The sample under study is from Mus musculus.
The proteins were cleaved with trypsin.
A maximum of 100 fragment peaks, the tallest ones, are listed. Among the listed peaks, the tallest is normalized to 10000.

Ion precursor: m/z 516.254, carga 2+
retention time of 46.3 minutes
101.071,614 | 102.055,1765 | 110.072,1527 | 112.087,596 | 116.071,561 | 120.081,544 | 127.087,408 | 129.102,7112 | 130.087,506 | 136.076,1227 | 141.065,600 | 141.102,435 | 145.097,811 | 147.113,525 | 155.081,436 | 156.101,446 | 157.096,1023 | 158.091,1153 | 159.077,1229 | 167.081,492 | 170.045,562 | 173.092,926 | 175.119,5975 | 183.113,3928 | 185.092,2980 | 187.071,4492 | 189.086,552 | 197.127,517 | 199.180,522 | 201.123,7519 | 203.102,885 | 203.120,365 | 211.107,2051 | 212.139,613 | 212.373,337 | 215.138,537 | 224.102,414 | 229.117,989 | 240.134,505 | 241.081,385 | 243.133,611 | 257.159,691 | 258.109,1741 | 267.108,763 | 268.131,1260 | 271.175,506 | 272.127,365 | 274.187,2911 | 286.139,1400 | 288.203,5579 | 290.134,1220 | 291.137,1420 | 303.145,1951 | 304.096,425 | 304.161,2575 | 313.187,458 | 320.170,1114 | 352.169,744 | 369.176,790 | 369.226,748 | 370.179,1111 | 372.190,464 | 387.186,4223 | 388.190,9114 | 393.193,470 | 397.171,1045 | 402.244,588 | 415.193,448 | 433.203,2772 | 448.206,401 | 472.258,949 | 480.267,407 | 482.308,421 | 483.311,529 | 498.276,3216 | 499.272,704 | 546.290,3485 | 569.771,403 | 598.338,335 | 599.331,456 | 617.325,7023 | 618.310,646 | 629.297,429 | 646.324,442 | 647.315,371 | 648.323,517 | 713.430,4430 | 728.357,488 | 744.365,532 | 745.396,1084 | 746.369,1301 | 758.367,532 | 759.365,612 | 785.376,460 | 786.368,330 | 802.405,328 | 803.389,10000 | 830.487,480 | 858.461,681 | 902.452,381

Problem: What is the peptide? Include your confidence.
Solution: EVGEALEER
Match confidence: 0.99

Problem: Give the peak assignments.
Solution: y7 = 803.389 | a2 = 201.123 | y5 = 617.325 | y1 = 175.119 | y4 = 546.290 | y3 = 433.203 | y2 = 304.161 | b2-H2O = 211.107 | a1 = 102.055 | GEA internal = 258.109 | b3 = 286.139 | y6 = 746.369 | b3-H2O = 268.131 | y1-NH3 = 158.091 | b4-H2O = 397.171 | b2 = 229.117 | immonium R-NH3 = 112.087 | b7 = 728.357 | y7-H2O++ = 393.193 | y7-H2O = 785.376 | y3-H2O = 415.193 | y8 = 902.452 | y7-NH3 = 786.368

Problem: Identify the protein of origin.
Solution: Coiled-coil domain-containing protein 127 (Ccdc127, Q3TC33), residues 161 to 169.